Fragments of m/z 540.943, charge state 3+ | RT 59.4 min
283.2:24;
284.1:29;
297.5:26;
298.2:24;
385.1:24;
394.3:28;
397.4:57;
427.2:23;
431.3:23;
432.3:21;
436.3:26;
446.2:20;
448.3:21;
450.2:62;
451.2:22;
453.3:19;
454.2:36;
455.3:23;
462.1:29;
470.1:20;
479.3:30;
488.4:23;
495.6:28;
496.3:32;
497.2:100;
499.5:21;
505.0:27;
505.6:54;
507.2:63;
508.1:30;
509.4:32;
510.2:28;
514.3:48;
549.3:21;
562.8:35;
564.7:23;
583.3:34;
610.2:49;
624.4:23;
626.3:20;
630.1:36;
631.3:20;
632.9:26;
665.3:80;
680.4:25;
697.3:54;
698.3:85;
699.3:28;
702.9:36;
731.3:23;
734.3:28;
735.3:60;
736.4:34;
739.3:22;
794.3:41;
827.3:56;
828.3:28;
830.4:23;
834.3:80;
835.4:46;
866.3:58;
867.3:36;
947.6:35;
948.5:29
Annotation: 284.1: y2 +EK[Label:13C(6)15N(2)], 496.3: y4 +VL, 583.3: y5 +S, 698.3: y6 +D, 827.3: y7 +E, 514.3: y9^2+ +AE, 562.8: y10^2+ +P, 497.2: b4, 665.3: b6 +PA, 794.3: b7 +E, 462.1: b8^2+ +E, 453.3: b8-H2O^2+, 699.3: y6 13C, 828.3: y7 13C
Potential peptides: {"K[Label:13C(6)15N(2)]C[Carbamidomethyl]SLPAEEDSVLEK[Label:13C(6)15N(2)]": 0.99}
Modified residues: a heavy SILAC label on K1, carbamidomethylation on C2 and a heavy SILAC label on K14; Molecular formula: C55[13C]12H113N13[15N]4O26S; Calculated mass: 1619.8047 Da; Share of listed intensity explained: 28%; Bonds covered: 8 of 13; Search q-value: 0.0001; From protein: Microtubule-associated protein 4 (MAP4, P27816); Position in protein: 634-647; Precursor neutral mass: 1619.807 Da; Residues the ladder does not order: K1-L4, V11-L12, E13-K14

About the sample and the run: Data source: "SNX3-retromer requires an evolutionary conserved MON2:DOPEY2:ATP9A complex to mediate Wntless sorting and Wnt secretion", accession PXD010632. Sample organism: Homo sapiens. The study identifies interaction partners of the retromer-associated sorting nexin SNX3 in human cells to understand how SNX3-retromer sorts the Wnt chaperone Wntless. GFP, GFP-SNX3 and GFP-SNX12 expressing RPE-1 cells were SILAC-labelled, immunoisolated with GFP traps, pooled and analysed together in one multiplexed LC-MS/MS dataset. Recorded for this sample: strain: RPE-1; material: cell lysate; extract: GFP nanotrap immunoprecipitation; silac channels: GFP (light), GFP-SNX3 (medium), GFP-SNX12 (heavy). Enzymatic digestion was performed using trypsin. Instrument and fragmentation method: LTQ Orbitrap Velos, CID. Fragments were measured at unit resolution, so match them within 0.5 m/z.